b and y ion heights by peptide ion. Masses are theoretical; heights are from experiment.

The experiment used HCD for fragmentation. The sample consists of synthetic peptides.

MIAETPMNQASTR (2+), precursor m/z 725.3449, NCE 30
904.431 / 1.000 y8
1205.558 / 0.440 y11
1005.478 / 0.310 y9
245.132 / 0.250 b2
1134.521 / 0.170 y10
452.719 / 0.150 y8++
316.169 / 0.110 b3
503.243 / 0.080 y9++
676.337 / 0.070 y6
445.212 / 0.050 b4
807.378 / 0.050 y7
434.236 / 0.040 y4
562.294 / 0.040 y5
363.199 / 0.030 y3
546.259 / 0.030 b5
175.119 / 0.020 y1

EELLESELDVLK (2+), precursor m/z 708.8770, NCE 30
932.494 / 1.000 y8
803.451 / 0.760 y7
259.092 / 0.620 b2
1045.578 / 0.520 y9
372.177 / 0.360 b3
1158.662 / 0.260 y10
474.292 / 0.120 y4
260.197 / 0.110 y2
587.376 / 0.110 y5
716.419 / 0.110 y6
359.265 / 0.100 y3
147.113 / 0.090 y1
485.261 / 0.050 b4
614.303 / 0.030 b5
523.292 / 0.010 y9++

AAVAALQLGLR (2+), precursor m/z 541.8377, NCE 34
841.525 / 1.000 y8
770.488 / 0.730 y7
242.150 / 0.520 b3
699.451 / 0.480 y6
586.367 / 0.410 y5
175.119 / 0.300 y1
458.309 / 0.230 y4
143.081 / 0.210 b2
313.187 / 0.210 b4
345.224 / 0.200 y3
940.594 / 0.150 y9
384.224 / 0.120 b5
288.203 / 0.050 y2
497.308 / 0.040 b6
350.229 / 0.030 y6++

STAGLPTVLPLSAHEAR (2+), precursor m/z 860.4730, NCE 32
1290.716 / 1.000 y12
880.464 / 0.770 y8
317.146 / 0.290 b4
993.548 / 0.280 y9
645.862 / 0.100 y12++
1092.616 / 0.090 y10
430.230 / 0.070 b5
1193.664 / 0.070 y11
246.156 / 0.050 y2
440.735 / 0.050 y8++
189.087 / 0.040 b2
670.327 / 0.040 y6
512.258 / 0.030 y4
583.295 / 0.030 y5
175.119 / 0.020 y1
260.124 / 0.020 b3
375.199 / 0.020 y3
497.277 / 0.020 y9++
783.411 / 0.020 y7
546.812 / 0.010 y10++
727.398 / 0.010 b8
1460.822 / 0.010 y14

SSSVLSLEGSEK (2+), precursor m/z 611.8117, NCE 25
749.368 / 1.000 y7
862.452 / 0.980 y8
1048.552 / 0.250 y10
662.336 / 0.220 y6
361.172 / 0.180 b4
961.520 / 0.180 y9
549.251 / 0.160 y5
420.209 / 0.150 y4
175.071 / 0.130 b2
474.256 / 0.110 b5
262.103 / 0.100 b3
431.729 / 0.060 y8++
524.780 / 0.040 y10++
147.113 / 0.030 y1
363.187 / 0.030 y3
561.288 / 0.030 b6
276.155 / 0.020 y2
481.264 / 0.020 y9++
568.296 / 0.010 y11++
674.372 / 0.010 b7
803.415 / 0.010 b8

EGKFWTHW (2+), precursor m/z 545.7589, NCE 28
205.097 / 1.000 y1
776.352 / 0.600 y5
342.156 / 0.440 y2
629.283 / 0.380 y4
443.714 / 0.320 b7++
452.727 / 0.300 y6++
481.238 / 0.300 y7++
443.204 / 0.250 y3
749.362 / 0.130 b6
904.446 / 0.130 y6
462.235 / 0.110 b4
187.071 / 0.040 b2
315.166 / 0.030 b3

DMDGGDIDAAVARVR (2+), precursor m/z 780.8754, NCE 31
600.328 / 1.000 y12++
371.738 / 0.680 y7++
723.362 / 0.610 y14++
485.793 / 0.590 y9++
742.468 / 0.190 y7
175.119 / 0.150 y1
657.842 / 0.110 y13++
591.172 / 0.070 b6
247.075 / 0.060 b2
429.251 / 0.050 y8++
857.495 / 0.050 y8
274.187 / 0.040 y2
362.102 / 0.040 b3
819.283 / 0.040 b8
501.326 / 0.030 y4
671.431 / 0.030 y6
704.256 / 0.030 b7
476.145 / 0.020 b5
543.307 / 0.020 y10++
571.817 / 0.020 y11++
970.579 / 0.020 y9
1287.563 / 0.020 b13
1386.632 / 0.020 b14
419.123 / 0.010 b4
430.288 / 0.010 y3

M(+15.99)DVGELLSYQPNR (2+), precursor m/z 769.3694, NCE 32
1176.601 / 1.000 y10
764.369 / 0.970 y6
362.138 / 0.850 b3
263.070 / 0.750 b2
386.215 / 0.710 y3
877.453 / 0.710 y7
990.537 / 0.550 y8
677.337 / 0.290 y5
514.273 / 0.230 y4
1119.579 / 0.180 y9
1275.669 / 0.180 y11
548.202 / 0.160 b5
175.119 / 0.110 y1
661.286 / 0.090 b6
419.159 / 0.080 b4
1390.696 / 0.060 y12
289.162 / 0.030 y2
774.370 / 0.030 b7
861.402 / 0.020 b8

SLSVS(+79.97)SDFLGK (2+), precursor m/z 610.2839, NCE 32
201.123 / 1.000 b2
833.344 / 0.640 y7
204.134 / 0.570 y2
1019.445 / 0.400 y9
666.346 / 0.360 y6
464.287 / 0.320 y4
147.113 / 0.280 y1
288.155 / 0.240 b3
317.218 / 0.240 y3
579.314 / 0.110 y5
466.710 / 0.080 y8++

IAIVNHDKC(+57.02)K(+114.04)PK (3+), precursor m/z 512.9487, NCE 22
676.859 / 1.000 y10++
712.377 / 0.650 y11++
620.317 / 0.240 y9++
185.128 / 0.150 b2
570.783 / 0.060 y8++
298.213 / 0.020 b3
244.166 / 0.010 y2
513.761 / 0.010 y7++

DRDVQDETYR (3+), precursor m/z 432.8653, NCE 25
486.231 / 1.000 b4
683.299 / 0.920 y5
439.230 / 0.860 y3
387.162 / 0.400 b3
568.273 / 0.360 y4
338.182 / 0.350 y2
614.289 / 0.280 b5
729.316 / 0.230 b6
175.119 / 0.140 y1
307.648 / 0.130 b5++
365.162 / 0.080 b6++
272.135 / 0.050 b2
220.119 / 0.040 y3++
243.619 / 0.030 b4++
342.153 / 0.030 y5++
406.183 / 0.030 y6++
811.358 / 0.030 y6
858.359 / 0.030 b7
480.207 / 0.020 b8++
194.085 / 0.010 b3++
429.683 / 0.010 b7++

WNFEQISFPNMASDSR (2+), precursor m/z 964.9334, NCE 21
877.383 / 1.000 y8
1111.484 / 0.730 y10
1024.452 / 0.320 y9
818.383 / 0.290 b6
1052.484 / 0.240 b8
1224.568 / 0.190 y11
705.299 / 0.150 b5
301.130 / 0.120 b2
1352.626 / 0.120 y12
814.872 / 0.110 y14++
905.415 / 0.110 b7
535.247 / 0.100 y5
262.151 / 0.080 y2
464.210 / 0.080 y4
448.198 / 0.070 b3
577.241 / 0.070 b4
666.288 / 0.040 y6
1481.669 / 0.030 y13
377.178 / 0.020 y3
780.331 / 0.020 y7

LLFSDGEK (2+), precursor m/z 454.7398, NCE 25
682.304 / 1.000 y6
227.175 / 0.210 b2
795.388 / 0.170 y7
535.236 / 0.120 y5
333.177 / 0.050 y3
448.204 / 0.030 y4
341.656 / 0.020 y6++
398.198 / 0.020 y7++

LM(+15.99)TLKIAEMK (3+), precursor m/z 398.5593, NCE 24
540.793 / 1.000 y9++
467.276 / 0.720 y8++
478.233 / 0.460 y4
278.153 / 0.390 y2
147.113 / 0.260 y1
591.317 / 0.260 y5
719.412 / 0.210 y6
261.127 / 0.190 b2
360.210 / 0.130 y6++
362.174 / 0.130 b3
475.258 / 0.130 b4
296.162 / 0.110 y5++
407.196 / 0.110 y3
416.752 / 0.040 y7++
603.353 / 0.030 b5
832.496 / 0.030 y7
458.762 / 0.020 b8++